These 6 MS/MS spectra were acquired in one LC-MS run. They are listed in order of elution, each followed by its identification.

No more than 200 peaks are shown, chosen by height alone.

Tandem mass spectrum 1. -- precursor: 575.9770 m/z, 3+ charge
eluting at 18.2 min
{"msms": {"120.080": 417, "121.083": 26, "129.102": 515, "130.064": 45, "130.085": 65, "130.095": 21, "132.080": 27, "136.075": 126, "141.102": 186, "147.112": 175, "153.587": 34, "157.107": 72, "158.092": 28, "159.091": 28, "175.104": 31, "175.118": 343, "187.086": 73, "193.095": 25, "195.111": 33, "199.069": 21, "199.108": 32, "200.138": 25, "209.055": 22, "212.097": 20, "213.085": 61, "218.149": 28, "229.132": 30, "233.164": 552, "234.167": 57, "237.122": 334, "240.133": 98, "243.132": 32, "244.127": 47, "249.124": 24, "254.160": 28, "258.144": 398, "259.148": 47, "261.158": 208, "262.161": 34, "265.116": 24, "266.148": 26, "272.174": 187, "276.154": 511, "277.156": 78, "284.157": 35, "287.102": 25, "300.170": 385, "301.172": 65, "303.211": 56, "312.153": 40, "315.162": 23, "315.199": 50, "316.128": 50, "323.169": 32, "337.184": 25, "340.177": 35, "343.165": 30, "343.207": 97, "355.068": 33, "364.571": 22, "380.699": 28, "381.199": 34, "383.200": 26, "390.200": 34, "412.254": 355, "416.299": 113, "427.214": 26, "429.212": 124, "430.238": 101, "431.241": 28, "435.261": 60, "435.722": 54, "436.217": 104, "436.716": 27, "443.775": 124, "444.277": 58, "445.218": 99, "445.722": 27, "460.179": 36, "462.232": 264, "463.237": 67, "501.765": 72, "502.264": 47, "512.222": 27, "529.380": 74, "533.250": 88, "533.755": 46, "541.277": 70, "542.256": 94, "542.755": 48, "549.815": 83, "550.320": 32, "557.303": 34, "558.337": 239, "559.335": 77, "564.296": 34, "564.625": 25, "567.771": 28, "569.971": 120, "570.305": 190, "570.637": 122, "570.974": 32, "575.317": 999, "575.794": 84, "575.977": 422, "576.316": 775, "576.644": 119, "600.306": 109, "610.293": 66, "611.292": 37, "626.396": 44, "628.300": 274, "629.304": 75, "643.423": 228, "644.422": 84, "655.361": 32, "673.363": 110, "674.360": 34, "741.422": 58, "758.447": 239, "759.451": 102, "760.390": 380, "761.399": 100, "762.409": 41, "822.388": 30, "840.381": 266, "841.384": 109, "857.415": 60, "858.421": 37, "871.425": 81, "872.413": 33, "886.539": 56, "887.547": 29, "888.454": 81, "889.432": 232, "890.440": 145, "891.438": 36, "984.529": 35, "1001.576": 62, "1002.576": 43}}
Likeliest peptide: RPETGSPDKDNLLKR 99%
Mods: none | Intensity explained: 33% | Source protein: Prokaryotic ubiquitin-like protein UBact (ubact, A0A0K2G9F6) | Position in protein: 34-48
Matched peaks: 175.118 y1, 303.211 y2, 416.299 y3, 529.380 y4, 643.423 y5, 758.447 y6, 886.539 y7, 443.775 y7^2+, 1001.576 y8, 549.815 y9^2+, 254.160 b2, 383.200 b3, 541.277 b5, 628.300 b6, 840.381 b8, 542.256 b10^2+, 157.107 y1-18, 158.092 y1-17, 200.138 y3-17^2+, 626.396 y5-17, 741.422 y6-17, 435.261 y7-17^2+, 984.529 y8-17, 610.293 b6-18, 533.250 b10-18^2+, 600.306 a6, 569.971 precursor-18^3+, 570.305 precursor-17^3+, 575.977 precursor^3+, 444.277 y7^2+ M+1, 533.755 b10-18^2+ M+1, 542.755 b10^2+ M+1, 550.320 y9^2+ M+1, 570.637 precursor-17^3+ M+1, 570.974 precursor-17^3+ M+2, 576.316 precursor^3+ M+1, 611.292 b6-18 M+1, 629.304 b6 M+1, 644.422 y5 M+1, 759.451 y6 M+1, 841.384 b8 M+1, 887.547 y7 M+1, 1002.576 y8 M+1
Another precursor seems to contribute: TYQGQYPPAK, 2+, precursor 576.78. Ions: 147.112 y1, 218.149 y2, 265.116 b2, 315.199 y3, 412.254 y4, 575.317 y5, 888.454 y8

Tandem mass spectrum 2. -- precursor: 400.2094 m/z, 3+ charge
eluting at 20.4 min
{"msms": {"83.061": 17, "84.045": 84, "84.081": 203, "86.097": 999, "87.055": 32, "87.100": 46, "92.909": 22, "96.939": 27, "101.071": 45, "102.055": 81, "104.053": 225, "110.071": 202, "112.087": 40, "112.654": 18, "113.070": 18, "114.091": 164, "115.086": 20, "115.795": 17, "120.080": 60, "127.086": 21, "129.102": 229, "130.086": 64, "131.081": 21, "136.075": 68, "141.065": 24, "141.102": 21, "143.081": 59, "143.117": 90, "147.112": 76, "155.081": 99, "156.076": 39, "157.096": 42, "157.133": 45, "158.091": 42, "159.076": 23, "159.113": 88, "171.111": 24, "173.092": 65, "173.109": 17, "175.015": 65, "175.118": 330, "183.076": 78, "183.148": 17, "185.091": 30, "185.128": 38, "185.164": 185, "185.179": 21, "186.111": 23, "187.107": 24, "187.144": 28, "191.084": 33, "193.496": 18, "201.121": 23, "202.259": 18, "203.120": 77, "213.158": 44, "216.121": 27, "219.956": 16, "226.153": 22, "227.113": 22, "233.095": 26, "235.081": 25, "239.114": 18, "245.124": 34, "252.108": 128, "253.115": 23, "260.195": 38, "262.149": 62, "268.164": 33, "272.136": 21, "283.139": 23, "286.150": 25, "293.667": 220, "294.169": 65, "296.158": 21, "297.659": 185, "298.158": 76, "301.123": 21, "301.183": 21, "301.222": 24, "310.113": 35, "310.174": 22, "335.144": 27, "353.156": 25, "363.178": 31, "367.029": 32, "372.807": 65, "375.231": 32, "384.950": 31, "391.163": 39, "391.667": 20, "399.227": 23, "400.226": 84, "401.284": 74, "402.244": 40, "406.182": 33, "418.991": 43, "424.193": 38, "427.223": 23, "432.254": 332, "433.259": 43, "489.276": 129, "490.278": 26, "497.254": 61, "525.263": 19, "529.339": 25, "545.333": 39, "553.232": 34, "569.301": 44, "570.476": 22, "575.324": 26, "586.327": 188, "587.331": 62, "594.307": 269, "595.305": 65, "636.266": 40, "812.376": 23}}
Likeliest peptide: NHTAETLGISR 99%
Mods: none | Intensity explained: 35% | Source protein: Acetoacetate metabolism regulatory protein AtoC (atoC, A0A0K2GEA7) | Position in protein: 432-442
Matched peaks: 175.118 y1, 262.149 y2, 375.231 y3, 432.254 y4, 545.333 y5, 252.108 b2, 353.156 b3, 424.193 b4, 553.232 b5, 158.091 y1-17, 245.124 y2-17, 235.081 b2-17, 335.144 b3-18, 406.182 b4-18, 636.266 b6-18, 87.055 a1, 84.045 immonium E-18, 86.097 immonium L/I, 102.055 immonium E, 110.071 immonium H, 112.087 immonium R-17, 87.100 immonium L/I M+1, 433.259 y4 M+1

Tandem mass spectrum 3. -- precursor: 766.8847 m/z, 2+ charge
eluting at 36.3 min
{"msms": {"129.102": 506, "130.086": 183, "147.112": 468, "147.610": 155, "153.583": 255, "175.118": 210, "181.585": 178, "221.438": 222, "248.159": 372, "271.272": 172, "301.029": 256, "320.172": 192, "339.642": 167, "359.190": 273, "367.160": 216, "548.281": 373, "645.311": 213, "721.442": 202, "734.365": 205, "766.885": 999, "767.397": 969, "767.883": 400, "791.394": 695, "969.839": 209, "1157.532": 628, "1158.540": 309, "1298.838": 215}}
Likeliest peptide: YRLDVSGPPGDQTK 90%
Mods: none | Intensity explained: 61% | Source protein: Outer membrane lipoprotein-sorting protein (NITMOv2_1466, A0A0K2GAB4) | Position in protein: 183-196
Matched peaks: 147.112 y1, 248.159 y2, 645.311 y6, 320.172 b2, 548.281 b4, 734.365 b6, 791.394 b7, 1157.532 b11, 129.102 y1-18, 130.086 y1-17, 359.190 y3-17, 766.885 precursor^2+, 367.160 int. PPGD, 1158.540 b11 M+1

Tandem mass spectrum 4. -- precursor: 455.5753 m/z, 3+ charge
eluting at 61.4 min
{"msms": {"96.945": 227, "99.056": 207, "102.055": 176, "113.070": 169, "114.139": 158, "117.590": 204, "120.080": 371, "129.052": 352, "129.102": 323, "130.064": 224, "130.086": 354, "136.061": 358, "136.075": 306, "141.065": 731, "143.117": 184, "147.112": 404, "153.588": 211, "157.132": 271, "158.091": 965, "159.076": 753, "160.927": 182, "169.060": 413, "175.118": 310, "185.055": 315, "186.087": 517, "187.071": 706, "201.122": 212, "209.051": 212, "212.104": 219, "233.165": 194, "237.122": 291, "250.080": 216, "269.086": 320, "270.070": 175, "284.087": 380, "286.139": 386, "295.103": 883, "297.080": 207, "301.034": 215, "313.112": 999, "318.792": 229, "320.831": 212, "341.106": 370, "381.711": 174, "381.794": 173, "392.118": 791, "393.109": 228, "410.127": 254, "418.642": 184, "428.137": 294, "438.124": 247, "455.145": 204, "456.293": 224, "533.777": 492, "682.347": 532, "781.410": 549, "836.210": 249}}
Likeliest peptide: NAIGDIVSRYEK 90%
Mods: none | Intensity explained: 29% | Source protein: Nucleoside diphosphate kinase (ndk, A0A0K2GCA5) | Position in protein: 17-28
Matched peaks: 147.112 y1, 682.347 y5, 781.410 y6, 533.777 y9^2+, 186.087 b2, 129.102 y1-18, 130.086 y1-17, 169.060 b2-17, 158.091 a2, 286.139 int. IGD, 456.293 int. IVSR, 102.055 immonium E, 136.075 immonium Y

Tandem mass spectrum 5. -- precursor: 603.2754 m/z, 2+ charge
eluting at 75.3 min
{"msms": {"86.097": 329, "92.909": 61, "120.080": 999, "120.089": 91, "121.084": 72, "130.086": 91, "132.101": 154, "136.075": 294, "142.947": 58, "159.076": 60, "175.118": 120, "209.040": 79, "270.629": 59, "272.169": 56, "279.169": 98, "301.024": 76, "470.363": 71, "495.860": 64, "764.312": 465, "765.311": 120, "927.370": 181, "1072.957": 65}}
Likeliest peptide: TERDFDYFL 90%
Mods: none | Intensity explained: 74% | Source protein: Alpha-1,4-glucan:maltose-1-phosphate maltosyltransferase (glgE, A0A0K2GI06) | Position in protein: 656-664
Matched peaks: 132.101 y1, 279.169 y2, 764.312 b6, 927.370 b7, 86.097 immonium L/I, 120.080 immonium F, 136.075 immonium Y, 121.084 immonium F M+1, 765.311 b6 M+1

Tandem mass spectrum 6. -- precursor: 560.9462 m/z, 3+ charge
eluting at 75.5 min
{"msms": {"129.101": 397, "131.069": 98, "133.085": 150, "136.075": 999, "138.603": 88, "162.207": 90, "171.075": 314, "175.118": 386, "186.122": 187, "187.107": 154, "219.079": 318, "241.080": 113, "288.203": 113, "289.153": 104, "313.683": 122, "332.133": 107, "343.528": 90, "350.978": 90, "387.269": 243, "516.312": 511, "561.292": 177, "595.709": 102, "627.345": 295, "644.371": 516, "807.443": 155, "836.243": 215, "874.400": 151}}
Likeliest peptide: DMGKIEEAYQEVLR 90%
Mods: none | Intensity explained: 64% | Source protein: Phosphoribosylaminoimidazole-succinocarboxamide synthase (purC, A0A0K2G9W0) | Position in protein: 218-231
Matched peaks: 175.118 y1, 288.203 y2, 387.269 y3, 516.312 y4, 644.371 y5, 807.443 y6, 874.400 b8, 627.345 y5-17, 313.683 y5-18^2+, 219.079 a2, 186.122 int. GK, 136.075 immonium Y

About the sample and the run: Taxon: Nitrospira moscoviensis. Conditions of this sample: run type: fraction series; strain: M-1; genome: NZ_CP011801.1; material: cells; medium: NOB mineral salts medium with nitrite; setting: membrane bioreactor, steady state; extract: soluble protein fraction, high pH reversed-phase fractionated; fraction: high pH fraction 3. The proteins had been digested by trypsin. The mass spectrometer was Q Exactive.